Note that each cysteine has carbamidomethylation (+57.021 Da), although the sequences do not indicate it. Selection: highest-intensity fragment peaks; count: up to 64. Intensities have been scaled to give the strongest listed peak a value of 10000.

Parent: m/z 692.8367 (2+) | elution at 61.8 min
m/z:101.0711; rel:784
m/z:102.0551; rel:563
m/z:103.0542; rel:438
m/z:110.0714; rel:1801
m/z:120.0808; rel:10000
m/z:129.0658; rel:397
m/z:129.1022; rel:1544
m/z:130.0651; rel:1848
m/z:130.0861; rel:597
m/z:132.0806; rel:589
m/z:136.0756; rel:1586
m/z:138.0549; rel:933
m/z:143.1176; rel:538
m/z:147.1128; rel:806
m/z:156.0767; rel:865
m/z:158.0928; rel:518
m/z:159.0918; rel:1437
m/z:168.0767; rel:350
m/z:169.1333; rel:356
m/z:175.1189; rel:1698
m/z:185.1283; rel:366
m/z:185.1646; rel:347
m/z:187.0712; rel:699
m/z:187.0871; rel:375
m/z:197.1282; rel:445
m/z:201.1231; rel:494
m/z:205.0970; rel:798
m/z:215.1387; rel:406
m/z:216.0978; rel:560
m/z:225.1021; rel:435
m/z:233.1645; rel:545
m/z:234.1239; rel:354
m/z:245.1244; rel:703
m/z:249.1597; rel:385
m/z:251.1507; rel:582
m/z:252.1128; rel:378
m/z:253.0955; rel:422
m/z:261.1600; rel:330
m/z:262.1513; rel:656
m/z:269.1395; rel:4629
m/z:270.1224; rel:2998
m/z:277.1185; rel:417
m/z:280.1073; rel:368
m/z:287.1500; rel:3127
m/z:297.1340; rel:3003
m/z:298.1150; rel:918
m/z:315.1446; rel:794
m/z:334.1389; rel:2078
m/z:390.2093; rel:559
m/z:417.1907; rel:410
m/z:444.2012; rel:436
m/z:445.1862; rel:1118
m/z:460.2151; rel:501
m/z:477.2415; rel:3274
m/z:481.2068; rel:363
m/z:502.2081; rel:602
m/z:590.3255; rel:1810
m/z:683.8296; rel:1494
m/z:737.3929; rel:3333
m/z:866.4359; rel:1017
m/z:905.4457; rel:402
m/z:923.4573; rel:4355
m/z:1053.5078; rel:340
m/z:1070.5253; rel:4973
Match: QWFGEFISQSR (confidence 99%)
PTMs: none | Calculated monoisotopic mass: 1383.6571 Da | Intensity explained: 68% | Protein: Ribosomal protein uL16 3-hydroxylase (roxA, P27431) | Residues: 266-276
Explained peaks: y1+ 175.1189, y2+ 262.1513, y3+ 390.2093, y4+ 477.2415, y5+ 590.3255, y6+ 737.3929, y7+ 866.4359, y8+ 923.4573, y9+ 1070.5253, b2+ 315.1446, y1-NH3+ 158.0928, y2-NH3+ 245.1244, y4-NH3+ 460.2151, y8-H2O+ 905.4457, y9-NH3+ 1053.5078, b2-H2O+ 297.1340, b2-NH3+ 298.1150, b3-H2O+ 444.2012, b3-NH3+ 445.1862, b4-NH3+ 502.2081, a1+ 101.0711, a2+ 287.1500, parent-H2O++ 683.8296, internal GE 187.0712, internal IS 201.1231, internal FG 205.0970, internal SQ 216.0978, internal FI-CO 233.1645, internal FI 261.1600, internal EF 277.1185, internal FGE 334.1389, internal FGEF 481.2068, imm. E 102.0551, imm. F 120.0808, imm. W 159.0918

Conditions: The sample is from Escherichia coli. Proteins were proteolysed with trypsin. MS2 spectra: HCD, acquired on Q Exactive.